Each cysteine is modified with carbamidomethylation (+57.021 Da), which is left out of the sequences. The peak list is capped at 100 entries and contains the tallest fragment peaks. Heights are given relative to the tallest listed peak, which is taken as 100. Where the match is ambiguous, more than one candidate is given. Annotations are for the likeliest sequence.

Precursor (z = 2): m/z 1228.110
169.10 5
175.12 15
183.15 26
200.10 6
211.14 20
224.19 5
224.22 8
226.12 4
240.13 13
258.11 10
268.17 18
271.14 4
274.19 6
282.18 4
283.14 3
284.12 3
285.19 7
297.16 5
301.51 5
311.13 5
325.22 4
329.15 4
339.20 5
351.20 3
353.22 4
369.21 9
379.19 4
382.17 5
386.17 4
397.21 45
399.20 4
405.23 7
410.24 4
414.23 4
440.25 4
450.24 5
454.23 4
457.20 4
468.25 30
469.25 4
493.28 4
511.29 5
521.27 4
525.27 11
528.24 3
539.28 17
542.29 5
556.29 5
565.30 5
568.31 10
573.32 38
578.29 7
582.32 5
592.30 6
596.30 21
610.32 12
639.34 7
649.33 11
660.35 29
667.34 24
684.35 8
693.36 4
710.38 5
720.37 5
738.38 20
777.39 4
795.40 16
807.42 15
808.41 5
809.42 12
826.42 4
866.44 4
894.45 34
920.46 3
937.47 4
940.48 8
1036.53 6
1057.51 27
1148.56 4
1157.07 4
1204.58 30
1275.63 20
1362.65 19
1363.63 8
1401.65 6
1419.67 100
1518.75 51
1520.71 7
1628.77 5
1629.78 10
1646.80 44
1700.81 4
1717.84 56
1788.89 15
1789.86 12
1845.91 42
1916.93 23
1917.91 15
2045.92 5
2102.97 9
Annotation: y1 (175.12), y2 (274.19), y3 (405.23), y5 (573.32), y6 (660.35), y7 (807.42), y8 (894.45), y9 (1057.51), y10 (1204.58), y11 (1275.63), y12 (1362.65), y13 (1419.67), y14 (1518.75), y15 (1646.80), y16 (1717.84), y17 (1788.89), y18 (1845.91), y19 (1916.93), y21 (2102.97), y23²⁺ (1157.07), b3 (240.13), b4 (353.22), b5 (410.24), b6 (539.28), b7 (610.32), b8 (667.34), b9 (738.38), b10 (809.42), b11 (937.47), b12 (1036.53), y5-NH3 (556.29), y13-H2O (1401.65), y15-H2O (1628.77), y15-NH3 (1629.78), y16-NH3 (1700.81), y23-NH3²⁺ (1148.56), b6-H2O (521.27), b7-H2O (592.30), b8-H2O (649.33), b9-H2O (720.37), b11-NH3 (920.46), a4 (325.22), a6 (511.29), a7 (582.32), a8 (639.34), internal-AP (169.10), internal-PL-CO (183.15), internal-AQ (200.10), internal-PL (211.14), internal-GEA (258.11), internal-PLG (268.17), internal-AAQ (271.14), internal-APL (282.18), internal-EAGA (329.15), internal-APLG (339.20), internal-PLGE (397.21), internal-PLGEA (468.25), internal-PLGEAG (525.27)
Proposed peptide: AAPLGEAGAAQVGSAFYSFSPAMVR (prob. 0.99)
Mods: none
Molecular formula: C110H167N29O33S
Theoretical neutral mass: 2454.2002 Da
Explained intensity: 79%
Backbone bonds with an ion: 22 of 24
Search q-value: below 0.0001
Precursor neutral mass: 2454.205 Da
Order not fixed by the main ion series: P21-A22

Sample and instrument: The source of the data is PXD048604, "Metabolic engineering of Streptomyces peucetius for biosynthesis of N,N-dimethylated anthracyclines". The biological source of the sample is Streptomyces peucetius subsp. caesius. Proteins were proteolysed with trypsin. Data were collected with HCD fragmentation on Q Exactive HF.